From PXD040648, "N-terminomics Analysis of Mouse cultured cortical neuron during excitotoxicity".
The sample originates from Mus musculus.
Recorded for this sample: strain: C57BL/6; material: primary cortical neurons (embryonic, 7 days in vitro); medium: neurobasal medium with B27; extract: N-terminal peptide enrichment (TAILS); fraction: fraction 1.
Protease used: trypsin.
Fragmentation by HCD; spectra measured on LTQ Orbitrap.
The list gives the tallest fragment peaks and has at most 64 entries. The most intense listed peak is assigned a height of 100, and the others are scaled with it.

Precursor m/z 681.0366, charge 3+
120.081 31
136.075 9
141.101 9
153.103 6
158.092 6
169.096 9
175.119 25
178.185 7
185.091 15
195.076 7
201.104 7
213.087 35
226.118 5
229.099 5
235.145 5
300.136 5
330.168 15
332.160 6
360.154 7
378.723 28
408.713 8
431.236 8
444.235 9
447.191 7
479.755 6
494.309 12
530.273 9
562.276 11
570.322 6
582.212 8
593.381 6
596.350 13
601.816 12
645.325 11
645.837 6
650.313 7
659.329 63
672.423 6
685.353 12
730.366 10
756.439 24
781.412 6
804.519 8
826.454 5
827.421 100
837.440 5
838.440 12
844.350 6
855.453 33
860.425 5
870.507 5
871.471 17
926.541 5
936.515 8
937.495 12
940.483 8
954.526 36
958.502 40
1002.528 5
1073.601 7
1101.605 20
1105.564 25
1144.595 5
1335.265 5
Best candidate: QDAVK[Dimethyl]DLGVFIPAPMAQGR (likely, 80%)
Precursor neutral mass: 2040.088 Da
Peak assignments: 175.12 y1, 431.24 y4, 562.28 y5, 659.33 y6, 330.17 y6 2+, 730.37 y7, 827.42 y8, 570.32 b5, 685.35 b6, 855.45 b8, 954.53 b9, 158.09 y1-NH3, 781.41 b7-NH3, 837.44 b8-H2O, 936.52 b9-H2O, 937.50 b9-NH3, 141.10 int PA-CO, 169.10 int PA, 201.10 int PM-CO, 229.10 int PM, 300.14 int APM, 120.08 imm. F